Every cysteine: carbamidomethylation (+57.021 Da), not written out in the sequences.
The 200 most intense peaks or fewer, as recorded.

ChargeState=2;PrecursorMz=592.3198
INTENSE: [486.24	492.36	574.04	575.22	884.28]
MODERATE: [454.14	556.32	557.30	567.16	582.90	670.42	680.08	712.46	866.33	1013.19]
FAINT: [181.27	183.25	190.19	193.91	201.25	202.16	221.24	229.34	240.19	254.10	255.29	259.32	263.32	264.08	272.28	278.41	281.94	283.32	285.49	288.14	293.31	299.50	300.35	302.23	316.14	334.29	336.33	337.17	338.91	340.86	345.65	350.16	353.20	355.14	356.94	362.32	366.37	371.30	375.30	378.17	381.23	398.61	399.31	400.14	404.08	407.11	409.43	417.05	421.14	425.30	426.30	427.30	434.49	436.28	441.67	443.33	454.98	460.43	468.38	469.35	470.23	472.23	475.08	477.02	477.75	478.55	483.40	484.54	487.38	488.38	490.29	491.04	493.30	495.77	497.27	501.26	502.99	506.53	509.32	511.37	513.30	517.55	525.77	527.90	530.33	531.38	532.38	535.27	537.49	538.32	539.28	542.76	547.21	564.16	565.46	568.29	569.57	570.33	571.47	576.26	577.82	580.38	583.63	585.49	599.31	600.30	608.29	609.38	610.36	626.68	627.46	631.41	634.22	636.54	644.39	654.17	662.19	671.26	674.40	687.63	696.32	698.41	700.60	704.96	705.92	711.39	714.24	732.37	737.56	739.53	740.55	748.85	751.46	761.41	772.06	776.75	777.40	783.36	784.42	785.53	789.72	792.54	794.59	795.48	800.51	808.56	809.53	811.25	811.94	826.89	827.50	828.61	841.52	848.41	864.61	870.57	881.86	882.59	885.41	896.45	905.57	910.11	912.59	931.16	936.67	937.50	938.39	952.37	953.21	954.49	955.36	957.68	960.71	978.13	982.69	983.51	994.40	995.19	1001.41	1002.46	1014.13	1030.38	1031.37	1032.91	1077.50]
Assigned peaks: b2 201.25; a3 272.28; y3 371.30; b5-H2O 454.14; b5-H2O M+1 454.98; y4-H2O 468.38; y4-H2O M+1 469.35; y4 486.24; y4 M+1 487.38; y9^2 492.36; a6 557.30; b6-H2O 567.16; b6-H2O M+1 568.29; b6 585.49; y5 599.31; y5 M+1 600.30; a7 670.42; b7 698.41; y6 712.46; b8-H2O 795.48; y7-H2O 809.53; y7 827.50; y7 M+1 828.61; b9-H2O or y8-H2O 866.33; y8 or b9 884.28; y9 983.51
Top candidate: EAVGDLLDAFK[Label:13C(6)]
Conf.: very high
PTMs: a heavy SILAC label on K11; Precursor mass error: +1.9 ppm; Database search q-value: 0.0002; Taxon: Mus musculus; Precursor neutral mass: 1182.625 Da; Order not fixed by the main ion series: E1-A2, V3-G4, A9-K11

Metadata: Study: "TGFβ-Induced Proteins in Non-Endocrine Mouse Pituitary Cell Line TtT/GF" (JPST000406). The material is from Mus musculus. TtT/GF cells SILAC-labelled (light Arg/Lys vs 13C6 Arg/Lys); vehicle (light) mixed with TGFβ or SB431542 (heavy) samples; proteins fractionated into about 24 fractions; LC-MS/MS on LTQ Orbitrap. The sample: strain: TtT/GF; material: cultured cells; silac mix: vehicle (light) and SB431542 TGFβ receptor I inhibitor (heavy); fraction: fraction 1. The peptides result from digestion with trypsin. Recorded on LTQ Orbitrap. Low-resolution MS/MS; allow 0.5 m/z on fragment masses.